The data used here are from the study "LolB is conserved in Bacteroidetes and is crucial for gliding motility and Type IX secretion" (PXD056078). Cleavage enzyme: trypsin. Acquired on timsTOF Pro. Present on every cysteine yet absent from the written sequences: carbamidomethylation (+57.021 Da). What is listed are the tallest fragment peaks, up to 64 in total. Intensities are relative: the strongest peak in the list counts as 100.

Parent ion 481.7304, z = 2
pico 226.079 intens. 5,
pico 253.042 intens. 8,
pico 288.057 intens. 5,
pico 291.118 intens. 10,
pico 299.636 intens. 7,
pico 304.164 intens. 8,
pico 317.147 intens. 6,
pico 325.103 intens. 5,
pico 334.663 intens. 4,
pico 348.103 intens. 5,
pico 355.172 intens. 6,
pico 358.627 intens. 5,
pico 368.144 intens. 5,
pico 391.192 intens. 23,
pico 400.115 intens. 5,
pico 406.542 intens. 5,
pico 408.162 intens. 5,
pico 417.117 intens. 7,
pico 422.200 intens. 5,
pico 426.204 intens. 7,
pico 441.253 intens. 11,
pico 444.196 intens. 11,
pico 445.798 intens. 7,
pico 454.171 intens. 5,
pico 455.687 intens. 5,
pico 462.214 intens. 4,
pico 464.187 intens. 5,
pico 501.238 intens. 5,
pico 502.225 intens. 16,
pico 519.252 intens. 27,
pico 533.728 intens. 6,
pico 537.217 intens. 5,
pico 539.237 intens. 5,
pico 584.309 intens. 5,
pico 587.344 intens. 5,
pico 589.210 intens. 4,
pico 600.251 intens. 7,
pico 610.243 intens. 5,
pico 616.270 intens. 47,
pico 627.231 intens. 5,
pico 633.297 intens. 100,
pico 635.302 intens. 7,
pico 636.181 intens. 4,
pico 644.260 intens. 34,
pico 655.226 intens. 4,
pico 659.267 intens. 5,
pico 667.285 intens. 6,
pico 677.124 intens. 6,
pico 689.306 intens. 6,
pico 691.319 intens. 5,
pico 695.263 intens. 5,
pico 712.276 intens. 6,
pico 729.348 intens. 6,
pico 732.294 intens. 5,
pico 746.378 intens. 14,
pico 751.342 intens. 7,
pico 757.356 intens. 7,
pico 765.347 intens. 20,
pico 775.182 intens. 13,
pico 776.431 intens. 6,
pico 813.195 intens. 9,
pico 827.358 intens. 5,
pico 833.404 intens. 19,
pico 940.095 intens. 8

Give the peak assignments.
y2 +ER = 304.164 | y3 +S = 391.192 | y4 +Q = 519.252 | y5 +N = 633.297 | y5(2+) = 317.147 | y6 +I = 746.378 | y7 +S = 833.404 | y4-H2O = 501.238 | y4-NH3 = 502.225 | y5-NH3 = 616.270 | y6-NH3 = 729.348 | b4-H2O = 426.204

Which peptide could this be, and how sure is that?
1) ESINQSER (almost certain)

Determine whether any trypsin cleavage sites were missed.
None.

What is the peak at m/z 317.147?
The peak at m/z 317.147 belongs to y5(2+), i.e. the last 5 residues (NQSER), charge 2+.

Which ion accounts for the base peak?
Peak at m/z 633.297, assigned y5: the last 5 residues (NQSER), charge 1+.